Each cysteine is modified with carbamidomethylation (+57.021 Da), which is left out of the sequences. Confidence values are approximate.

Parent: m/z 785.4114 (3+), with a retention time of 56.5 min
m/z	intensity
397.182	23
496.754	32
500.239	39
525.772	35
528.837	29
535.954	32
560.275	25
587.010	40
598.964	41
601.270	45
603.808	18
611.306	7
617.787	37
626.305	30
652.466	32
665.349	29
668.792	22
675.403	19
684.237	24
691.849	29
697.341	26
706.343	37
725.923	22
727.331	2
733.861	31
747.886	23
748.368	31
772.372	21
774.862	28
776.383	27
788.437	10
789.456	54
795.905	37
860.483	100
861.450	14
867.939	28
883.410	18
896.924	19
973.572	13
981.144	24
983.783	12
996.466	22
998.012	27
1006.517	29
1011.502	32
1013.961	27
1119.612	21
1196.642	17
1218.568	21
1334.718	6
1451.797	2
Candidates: {"(+42.01)-AKEEKNFMVDFLAGGLSAAVSK": 0.90}
Elemental formula: C105H168N26O33S | Order taken from the database: A1-E4, K5-M8, L16-A19, V20-K22
Marked peaks:
| m/z | ion |
|---|---|
| 500.24 | b4+ |
| 560.28 | b9++ |
| 611.31 | b5-NH3+ |
| 617.79 | b10++ |
| 675.40 | y7+ |
| 774.86 | b13-NH3++ |
| 789.46 | y9+ |
| 860.48 | y10+ |
| 973.57 | y11+ |
| 1011.50 | b19++ |
| 1334.72 | y14+ |

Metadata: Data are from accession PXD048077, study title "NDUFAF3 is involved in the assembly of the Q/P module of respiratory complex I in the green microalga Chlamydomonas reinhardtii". Material from Chlamydomonas reinhardtii was analysed. Sample conditions: material: purified mitochondria; extract: immunoprecipitation eluate. Enzymatic digestion was performed using trypsin. Instrument | Q Exactive.